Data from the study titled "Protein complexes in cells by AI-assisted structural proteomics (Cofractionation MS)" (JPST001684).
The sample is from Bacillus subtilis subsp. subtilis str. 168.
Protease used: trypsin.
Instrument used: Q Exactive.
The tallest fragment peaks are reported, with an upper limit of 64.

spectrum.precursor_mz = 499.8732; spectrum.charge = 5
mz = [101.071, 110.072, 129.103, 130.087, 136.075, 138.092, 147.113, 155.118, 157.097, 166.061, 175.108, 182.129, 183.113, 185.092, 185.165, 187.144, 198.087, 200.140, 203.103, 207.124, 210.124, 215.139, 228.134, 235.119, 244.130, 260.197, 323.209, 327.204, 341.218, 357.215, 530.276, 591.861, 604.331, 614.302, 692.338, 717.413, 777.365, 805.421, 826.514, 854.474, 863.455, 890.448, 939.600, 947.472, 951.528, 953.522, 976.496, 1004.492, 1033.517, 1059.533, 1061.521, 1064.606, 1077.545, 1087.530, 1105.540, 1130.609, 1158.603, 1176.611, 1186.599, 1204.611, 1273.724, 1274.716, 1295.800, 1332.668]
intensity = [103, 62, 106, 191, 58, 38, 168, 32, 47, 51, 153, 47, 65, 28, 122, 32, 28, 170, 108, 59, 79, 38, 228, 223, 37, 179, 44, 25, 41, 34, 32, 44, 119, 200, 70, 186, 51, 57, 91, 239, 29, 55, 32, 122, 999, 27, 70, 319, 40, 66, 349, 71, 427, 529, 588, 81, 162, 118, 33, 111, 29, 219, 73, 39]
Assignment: ERRGDYLGGTVQVIPHITNELK (0.99)
Elemental formula: C109H179N33O34; Calculated mass: 2494.3292 Da; Error: +0.2 ppm; Matched intensity: 76%; Protein: CTP synthase (pyrG, P13242); Species: Bacillus subtilis; Precursor neutral mass: 2494.330 Da; Order not shown by the fragments: E1-D5, T18-E20
Ions assigned:
951.528: y8
1105.540: b10
1087.530: b10-H2O
1077.545: a10
1004.492: b9
854.474: y7
228.134: internal-VQ
235.119: internal-PH
1274.716: y11-NH3
614.302: b5
130.087: y1-NH3
717.413: y6
260.197: y2
200.140: internal-VQ-CO
147.113: y1
947.472: b8
604.331: y5
1176.611: a11
1204.611: b11
129.103: y1-H2O
101.071: Imm-Q
1064.606: y9
692.338: internal-PHITNE
976.496: a9
110.072: Imm-H
207.124: internal-PH-CO
136.075: Imm-Y
890.448: b7
777.365: b6
341.218: internal-QVI
1332.668: b12
215.139: internal-IT
1186.599: b11-H2O
187.144: internal-IT-CO
1273.724: y11-H2O
327.204: internal-VQV